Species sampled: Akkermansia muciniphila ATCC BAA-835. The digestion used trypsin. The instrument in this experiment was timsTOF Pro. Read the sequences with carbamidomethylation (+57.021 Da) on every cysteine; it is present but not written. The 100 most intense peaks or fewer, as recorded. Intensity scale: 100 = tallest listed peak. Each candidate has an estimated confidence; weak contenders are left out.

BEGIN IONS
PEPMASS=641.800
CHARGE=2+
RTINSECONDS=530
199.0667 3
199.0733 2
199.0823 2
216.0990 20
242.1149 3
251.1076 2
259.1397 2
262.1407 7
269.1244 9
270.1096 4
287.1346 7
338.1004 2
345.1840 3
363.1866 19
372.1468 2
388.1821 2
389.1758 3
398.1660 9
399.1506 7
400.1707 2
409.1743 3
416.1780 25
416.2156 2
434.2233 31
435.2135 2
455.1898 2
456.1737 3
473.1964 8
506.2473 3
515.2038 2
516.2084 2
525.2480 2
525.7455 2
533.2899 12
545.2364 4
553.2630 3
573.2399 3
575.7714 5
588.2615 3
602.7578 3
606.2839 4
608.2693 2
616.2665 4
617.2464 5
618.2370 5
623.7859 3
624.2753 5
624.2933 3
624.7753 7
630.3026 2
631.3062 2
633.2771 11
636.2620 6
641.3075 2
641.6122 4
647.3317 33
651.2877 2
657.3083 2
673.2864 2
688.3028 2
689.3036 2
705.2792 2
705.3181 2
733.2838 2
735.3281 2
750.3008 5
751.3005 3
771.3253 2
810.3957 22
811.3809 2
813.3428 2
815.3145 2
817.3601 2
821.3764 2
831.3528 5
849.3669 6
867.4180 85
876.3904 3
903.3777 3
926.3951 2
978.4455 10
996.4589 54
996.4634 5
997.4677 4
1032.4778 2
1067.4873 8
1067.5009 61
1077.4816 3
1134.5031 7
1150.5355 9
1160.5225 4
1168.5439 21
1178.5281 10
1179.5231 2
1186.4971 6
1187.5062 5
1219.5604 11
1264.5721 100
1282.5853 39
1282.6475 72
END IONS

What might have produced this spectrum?
NTAEGYNVATDK (very high)

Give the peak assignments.
b_2-NH3 at 199.07; b_2 at 216.10; a_3 at 259.14; y_2 at 262.14; b_3-H2O at 269.12; b_3-NH3 at 270.11; b_3 at 287.13; y_3 at 363.19; a_4 at 388.18; b_4-H2O at 398.17; b_4-NH3 at 399.15; b_4 at 416.18; y_4-H2O at 416.22; y_4 at 434.22; b_5-H2O at 455.19; b_5-NH3 at 456.17; b_5 at 473.20; y_10-H2O^2 at 525.25; y_10-NH3^2 at 525.75; y_5 at 533.29; y_11-H2O^2 at 575.77; a_6 at 608.27; y_6-NH3 at 630.30; y_6-NH3 iso1 at 631.31; parent-NH3^2 at 633.28; b_6 at 636.26; y_6 at 647.33; b_7-NH3 at 733.28; b_7 at 750.30; b_7 iso1 at 751.30; y_7 at 810.40; a_8 at 821.38; b_8-H2O at 831.35; b_8 at 849.37; y_8 at 867.42; b_9-NH3 at 903.38; y_9-H2O at 978.45; y_9 at 996.46; y_9 iso1 at 997.47; y_10 at 1067.50; y_11-H2O at 1150.54; y_11 at 1168.54; parent at 1282.59

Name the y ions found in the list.
y2, y3, y4, y5, y6, y7, y8, y9, y10 and y11.

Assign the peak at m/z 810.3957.
That peak, m/z 810.3957, is y_7: the last 7 residues (YNVATDK), charge 1+.

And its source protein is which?
Chaperonin GroEL (groEL, B2UKV8), residues 472 to 483.